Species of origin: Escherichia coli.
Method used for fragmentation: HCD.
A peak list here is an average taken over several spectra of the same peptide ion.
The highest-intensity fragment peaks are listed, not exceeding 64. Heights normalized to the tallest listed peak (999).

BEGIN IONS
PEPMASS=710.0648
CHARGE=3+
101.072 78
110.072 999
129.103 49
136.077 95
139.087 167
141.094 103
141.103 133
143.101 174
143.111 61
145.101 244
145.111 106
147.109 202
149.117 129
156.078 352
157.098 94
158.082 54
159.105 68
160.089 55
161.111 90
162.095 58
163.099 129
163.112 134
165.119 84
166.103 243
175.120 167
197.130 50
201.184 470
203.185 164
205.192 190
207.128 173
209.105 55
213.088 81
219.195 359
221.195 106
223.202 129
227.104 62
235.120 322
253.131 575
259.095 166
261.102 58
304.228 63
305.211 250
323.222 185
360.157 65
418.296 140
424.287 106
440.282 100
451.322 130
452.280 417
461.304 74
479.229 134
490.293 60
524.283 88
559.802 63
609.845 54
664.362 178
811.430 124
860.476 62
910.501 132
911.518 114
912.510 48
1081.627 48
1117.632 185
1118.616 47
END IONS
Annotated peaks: 156.078 -> y1 +H | 253.131 -> y2 +P | 479.229 -> y4 +PE | 911.518 -> y5 +K[iTRAQ8plex] | 1081.627 -> y7 +AV | 609.845 -> y8++ +H | 452.280 -> b1 +[iTRAQ8plex]-F | 664.362 -> b3 +PD | 811.430 -> b4 +F | 910.501 -> b5 +V | 524.283 -> b6++ +H | 1118.616 -> b7 +A | 559.802 -> b7++ | 235.120 -> y2-H2O | 424.287 -> a1 | 360.157 -> internal PDF | 110.072 -> Imm-H | 305.211 -> tag ion | 912.510 -> y5 13C
Rank 1: [iTRAQ8plex]-FPDFVHAVK[iTRAQ8plex]PEPH
Assignment confidence: almost certain, 99%
Mods: an iTRAQ 8-plex tag on the N-terminus and an iTRAQ 8-plex tag on K9
Calculated monoisotopic mass: 2127.1727 Da
Share of listed intensity explained: 42%
Backbone bonds with an ion: 10 of 12
Order not shown by the fragments: P2-D3, P10-E11